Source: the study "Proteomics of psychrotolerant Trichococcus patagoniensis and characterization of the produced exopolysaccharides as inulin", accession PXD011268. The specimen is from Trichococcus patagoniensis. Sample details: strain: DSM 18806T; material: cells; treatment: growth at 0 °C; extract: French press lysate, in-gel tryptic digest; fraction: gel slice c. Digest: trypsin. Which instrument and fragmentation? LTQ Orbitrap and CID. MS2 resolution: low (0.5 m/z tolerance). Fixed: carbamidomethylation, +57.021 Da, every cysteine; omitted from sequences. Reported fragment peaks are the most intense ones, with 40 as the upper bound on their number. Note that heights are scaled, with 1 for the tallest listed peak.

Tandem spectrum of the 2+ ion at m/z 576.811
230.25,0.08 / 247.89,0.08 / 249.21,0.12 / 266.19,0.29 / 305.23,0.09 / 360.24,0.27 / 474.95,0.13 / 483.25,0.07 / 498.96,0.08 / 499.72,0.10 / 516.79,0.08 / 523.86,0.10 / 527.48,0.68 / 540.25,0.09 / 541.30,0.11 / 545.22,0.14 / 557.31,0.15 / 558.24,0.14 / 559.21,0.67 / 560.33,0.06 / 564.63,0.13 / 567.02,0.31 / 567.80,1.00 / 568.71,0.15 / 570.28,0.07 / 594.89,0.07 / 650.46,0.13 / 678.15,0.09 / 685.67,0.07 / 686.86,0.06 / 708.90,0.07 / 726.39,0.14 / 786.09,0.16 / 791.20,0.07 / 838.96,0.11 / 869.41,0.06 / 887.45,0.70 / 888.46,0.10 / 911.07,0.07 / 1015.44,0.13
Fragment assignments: 360.24 is y3+, 474.95 is y4+, 887.45 is y8+, 1015.44 is y9+, 266.19 is b2+, 678.15 is b6+, 869.41 is y8-H2O+, 247.89 is b2-H2O+, 567.80 is prec-H2O++, 888.46 is y8+ iso1
Possible identities: {"HQTVIVDGQR": "99%"}
Theoretical neutral mass: 1151.6047 Da
Share of listed intensity explained: 39%
Cleavages seen: 4 of 9
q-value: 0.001
Protein: Alanine racemase (C8U37_11747, A0A2T5IF35)
Position in protein: 298-307